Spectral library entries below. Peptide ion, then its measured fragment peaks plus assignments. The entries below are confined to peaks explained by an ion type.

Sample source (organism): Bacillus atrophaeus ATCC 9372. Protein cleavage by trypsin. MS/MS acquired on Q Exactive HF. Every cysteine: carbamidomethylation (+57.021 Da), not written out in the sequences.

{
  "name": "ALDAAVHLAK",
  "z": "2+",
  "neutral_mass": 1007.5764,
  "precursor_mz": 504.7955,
  "moz": [72.082, 84.081, 86.097, 110.071, 129.102, 130.086, 143.082, 147.113, 157.133, 185.128, 201.123, 218.149, 229.118, 251.150, 258.107, 300.154, 319.700, 331.233, 355.223, 412.733, 421.253, 468.292, 469.283, 567.362, 638.399, 678.352, 709.434, 824.461],
  "i": [8, 12, 65, 6, 20, 3, 3, 10, 100, 31, 3, 4, 6, 7, 4, 19, 3, 4, 3, 4, 3, 17, 6, 11, 12, 9, 17, 43],
  "annotation": ["immonium V", "immonium K-NH3", "immonium L/I", "immonium H", "y1-H2O", "y1-NH3", "AA internal", "y1", "a2", "b2", "y2-NH3", "y2", "LD internal", "HL internal", "DAA internal", "b3", "y6++", "y3", "y7++", "y8++", "AVHL internal", "y4", "y9++", "y5", "y6", "b7", "y7", "y8"]
}
Est. probability: 0.99

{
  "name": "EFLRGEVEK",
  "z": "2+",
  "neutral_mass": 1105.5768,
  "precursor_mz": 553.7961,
  "moz": [84.045, 84.081, 86.097, 102.055, 120.080, 129.102, 130.086, 147.112, 249.122, 258.143, 276.153, 375.223, 489.274, 544.790, 714.361, 732.366, 803.438, 813.430, 830.474, 831.438, 932.481, 960.476],
  "i": [12, 70, 29, 33, 10, 100, 62, 78, 15, 35, 17, 8, 17, 51, 17, 56, 12, 11, 10, 44, 17, 73],
  "annotation": ["immonium E-H2O", "immonium K-NH3", "immonium L/I", "a1", "immonium F", "y1-H2O", "y1-NH3", "y1", "a2", "y2-H2O", "y2", "y3", "y8++", "p-H2O++", "b6-H2O", "b6", "a7", "b7-H2O", "y7", "b7", "a8", "b8"]
}
Est. probability: 0.99

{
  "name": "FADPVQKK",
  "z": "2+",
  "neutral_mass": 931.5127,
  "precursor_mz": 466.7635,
  "moz": [70.066, 72.081, 84.081, 101.071, 120.081, 129.102, 130.086, 147.113, 169.133, 187.071, 191.118, 197.128, 219.112, 257.160, 275.207, 300.197, 312.153, 325.187, 334.138, 357.710, 385.256, 386.240, 393.227, 403.265, 440.214, 453.280, 502.335, 599.386, 696.408, 714.415, 785.453],
  "i": [5, 13, 14, 2, 100, 11, 3, 6, 2, 2, 46, 2, 33, 4, 5, 17, 2, 10, 15, 7, 3, 3, 4, 6, 3, 5, 4, 49, 2, 14, 6],
  "annotation": ["immonium P", "immonium V", "immonium K-NH3", "immonium Q", "immonium F", "y1-H2O", "y1-NH3", "y1", "PV-CO internal", "AD internal", "a2", "PV internal", "b2", "QK internal", "y2", "y5++", "DPV internal", "PVQ internal", "b3", "y6++", "y3-H2O", "y3-NH3", "y7++", "y3", "DPVQ internal", "PVQK internal", "y4", "y5", "y6-H2O", "y6", "y7"]
}
Est. probability: 0.99